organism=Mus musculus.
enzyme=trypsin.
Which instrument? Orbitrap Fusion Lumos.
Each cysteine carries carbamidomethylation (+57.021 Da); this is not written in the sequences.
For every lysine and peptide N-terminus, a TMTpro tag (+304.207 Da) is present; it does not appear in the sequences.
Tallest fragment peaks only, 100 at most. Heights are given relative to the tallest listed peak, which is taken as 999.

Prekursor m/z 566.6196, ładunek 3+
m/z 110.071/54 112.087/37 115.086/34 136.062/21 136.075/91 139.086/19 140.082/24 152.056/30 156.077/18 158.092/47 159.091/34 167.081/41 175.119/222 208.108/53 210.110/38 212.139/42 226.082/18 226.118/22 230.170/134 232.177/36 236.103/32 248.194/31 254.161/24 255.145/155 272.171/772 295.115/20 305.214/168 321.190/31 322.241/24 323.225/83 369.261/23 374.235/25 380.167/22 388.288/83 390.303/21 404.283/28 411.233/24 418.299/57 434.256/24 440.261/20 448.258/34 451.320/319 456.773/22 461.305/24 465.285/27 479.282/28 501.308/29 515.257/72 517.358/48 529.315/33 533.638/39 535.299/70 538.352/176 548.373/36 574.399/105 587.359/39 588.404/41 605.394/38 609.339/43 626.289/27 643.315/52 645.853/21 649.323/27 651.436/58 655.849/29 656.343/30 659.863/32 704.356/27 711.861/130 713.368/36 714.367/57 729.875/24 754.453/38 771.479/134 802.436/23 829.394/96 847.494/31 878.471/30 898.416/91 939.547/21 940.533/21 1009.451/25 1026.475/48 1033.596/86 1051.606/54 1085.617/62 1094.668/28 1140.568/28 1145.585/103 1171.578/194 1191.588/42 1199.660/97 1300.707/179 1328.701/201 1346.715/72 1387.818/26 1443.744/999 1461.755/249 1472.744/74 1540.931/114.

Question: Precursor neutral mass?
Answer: 1696.837 Da; that is (m/z − 1.00728) times 3.

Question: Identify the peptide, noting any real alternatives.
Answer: LRQS(+79.97)WQNEPR
Posterior probability: 0.99
Runners-up: none

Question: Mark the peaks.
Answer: 272.171 = y2; 175.119 = y1; 1328.701 = b8-H3PO4; 305.214 = whole tag; 255.145 = y2-NH3; 771.479 = b4-H3PO4; 574.399 = b2; 1199.660 = b7-H3PO4; 829.394 = y6; 898.416 = y7-H3PO4; 515.257 = y4; 1085.617 = b6-H3PO4; 418.299 = b1; 643.315 = y5; 1026.475 = y8-H3PO4; 158.092 = y1-NH3; 112.087 = imm(R-NH3); 159.091 = imm(W); 479.282 = b5-H3PO4++; 626.289 = y5-NH3; 649.323 = b7++; 254.161 = y2-H2O; 390.303 = a1